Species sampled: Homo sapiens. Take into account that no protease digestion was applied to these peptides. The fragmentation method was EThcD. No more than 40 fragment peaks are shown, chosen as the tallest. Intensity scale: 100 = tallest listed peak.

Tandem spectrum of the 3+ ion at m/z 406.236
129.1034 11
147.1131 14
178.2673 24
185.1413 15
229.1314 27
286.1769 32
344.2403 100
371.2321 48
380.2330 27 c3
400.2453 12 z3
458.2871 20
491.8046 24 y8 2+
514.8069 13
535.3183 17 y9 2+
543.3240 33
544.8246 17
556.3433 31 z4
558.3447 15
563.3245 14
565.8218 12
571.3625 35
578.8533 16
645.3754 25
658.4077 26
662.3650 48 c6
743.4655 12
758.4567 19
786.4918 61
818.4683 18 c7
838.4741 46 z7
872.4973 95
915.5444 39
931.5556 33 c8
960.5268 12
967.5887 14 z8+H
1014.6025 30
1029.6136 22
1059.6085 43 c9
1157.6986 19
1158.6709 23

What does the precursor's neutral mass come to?
Neutral mass: 1215.686 Da; formula: (m/z − 1.00728) × 3.

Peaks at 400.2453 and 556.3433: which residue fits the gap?
They sit 156.0980 apart, and that matches arginine (R) (residue mass 156.1011).

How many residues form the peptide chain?
The peptide has 10 residues.

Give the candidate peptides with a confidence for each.
FSKQPGRIQR
ID confidence: 99%

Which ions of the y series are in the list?
y8 and y9.

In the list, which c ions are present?
c3, c6, c7, c8 and c9.